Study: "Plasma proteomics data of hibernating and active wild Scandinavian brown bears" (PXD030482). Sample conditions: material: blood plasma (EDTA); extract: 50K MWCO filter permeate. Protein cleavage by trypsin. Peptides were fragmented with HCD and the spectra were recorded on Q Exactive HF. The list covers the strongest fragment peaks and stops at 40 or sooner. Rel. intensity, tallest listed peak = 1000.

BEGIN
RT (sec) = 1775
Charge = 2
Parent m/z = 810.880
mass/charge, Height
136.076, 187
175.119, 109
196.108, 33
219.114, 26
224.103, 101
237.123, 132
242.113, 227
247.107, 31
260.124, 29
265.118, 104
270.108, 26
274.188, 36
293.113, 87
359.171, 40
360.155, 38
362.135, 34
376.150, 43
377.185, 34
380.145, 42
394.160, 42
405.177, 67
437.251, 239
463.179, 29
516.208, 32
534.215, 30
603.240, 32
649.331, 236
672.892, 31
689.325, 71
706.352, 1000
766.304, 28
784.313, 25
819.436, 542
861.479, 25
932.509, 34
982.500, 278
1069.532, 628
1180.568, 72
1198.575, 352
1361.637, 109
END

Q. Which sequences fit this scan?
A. GTTYESYLGPDYVR 99%

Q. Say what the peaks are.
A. 175.119 is y1, 274.188 is y2, 437.251 is y3, 649.331 is y5, 706.352 is y6, 819.436 is y7, 982.500 is y8, 1069.532 is y9, 1198.575 is y10, 1361.637 is y11, 260.124 is b3, 689.325 is y6-NH3, 1180.568 is y10-H2O, 242.113 is b3-H2O, 405.177 is b4-H2O, 534.215 is b5-H2O, 784.313 is b7-H2O, 237.123 is int(TY-CO), 247.107 is int(TY-H2O), 265.118 is int(TY), 270.108 is int(GPD), 293.113 is int(YE), 362.135 is int(YES-H2O), 376.150 is int(PDY), 380.145 is int(YES), 394.160 is int(TYE), 136.076 is Imm-Y

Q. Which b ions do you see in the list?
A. b3.

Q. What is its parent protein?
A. Serotransferrin (TF, A0A452RUE7, Ursus americanus), residues 674 to 687; the same sequence is also encoded elsewhere (other genes: 2).

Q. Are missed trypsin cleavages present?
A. No missed cleavages.